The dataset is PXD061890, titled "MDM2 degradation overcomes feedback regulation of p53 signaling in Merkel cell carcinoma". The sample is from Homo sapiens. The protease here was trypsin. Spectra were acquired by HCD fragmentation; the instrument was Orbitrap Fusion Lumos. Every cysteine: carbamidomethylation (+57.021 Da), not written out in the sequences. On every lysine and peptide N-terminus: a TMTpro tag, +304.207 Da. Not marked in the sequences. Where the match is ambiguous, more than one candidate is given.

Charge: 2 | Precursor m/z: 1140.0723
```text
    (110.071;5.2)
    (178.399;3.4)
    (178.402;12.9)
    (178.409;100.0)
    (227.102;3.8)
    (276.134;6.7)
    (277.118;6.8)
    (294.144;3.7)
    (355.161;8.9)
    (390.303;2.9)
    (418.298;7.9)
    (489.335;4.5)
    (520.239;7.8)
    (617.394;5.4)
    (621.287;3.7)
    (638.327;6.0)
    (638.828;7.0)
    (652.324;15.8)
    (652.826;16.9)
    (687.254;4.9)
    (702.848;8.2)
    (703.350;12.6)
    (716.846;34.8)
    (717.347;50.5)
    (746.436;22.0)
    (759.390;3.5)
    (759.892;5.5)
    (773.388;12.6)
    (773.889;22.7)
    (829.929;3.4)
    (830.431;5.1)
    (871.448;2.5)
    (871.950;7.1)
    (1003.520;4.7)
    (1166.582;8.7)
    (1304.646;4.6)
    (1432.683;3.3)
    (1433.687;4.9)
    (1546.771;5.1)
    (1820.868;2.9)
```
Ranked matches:
- LAQEPCYHEIITPEQF (99%)
PTMs: only the fixed ones
Formula: C97[13C]7H156N22[15N]2O31S
Share of listed intensity explained: 61%
Bond coverage: 12 of 15
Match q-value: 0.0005
Protein match: Sister chromatid cohesion protein PDS5 homolog A (PDS5A, Q29RF7)
Residues: 899-914
Observed mass: 2278.130 Da
Residues the ladder does not order: P5-C6, P13-E14, Q15-F16
Explained peaks:
```text
    (110.071;5.2) (immonium H)
    (178.399;3.4) (?)
    (178.402;12.9) (?)
    (178.409;100.0) (?)
    (227.102;3.8) (int(EP))
    (276.134;6.7) (y2-18)
    (277.118;6.8) (y2-17)
    (294.144;3.7) (y2)
    (355.161;8.9) (int(QEP))
    (390.303;2.9) (a1)
    (418.298;7.9) (b1)
    (489.335;4.5) (b2)
    (520.239;7.8) (y4)
    (617.394;5.4) (b3)
    (621.287;3.7) (y5)
    (638.327;6.0) (?)
    (638.828;7.0) (?)
    (652.324;15.8) (b8^2+)
    (652.826;16.9) (b8^2+ 13C)
    (687.254;4.9) (int(PCYHE))
    (702.848;8.2) (?)
    (703.350;12.6) (?)
    (716.846;34.8) (b9^2+)
    (717.347;50.5) (y6-17)
    (746.436;22.0) (b4)
    (759.390;3.5) (?)
    (759.892;5.5) (?)
    (773.388;12.6) (b10^2+)
    (773.889;22.7) (b10^2+ 13C)
    (829.929;3.4) (b11^2+)
    (830.431;5.1) (y7-17)
    (871.448;2.5) (b12-18^2+)
    (871.950;7.1) (?)
    (1003.520;4.7) (b6)
    (1166.582;8.7) (b7)
    (1304.646;4.6) (?)
    (1432.683;3.3) (b9)
    (1433.687;4.9) (b9 13C)
    (1546.771;5.1) (?)
    (1820.868;2.9) (?)
```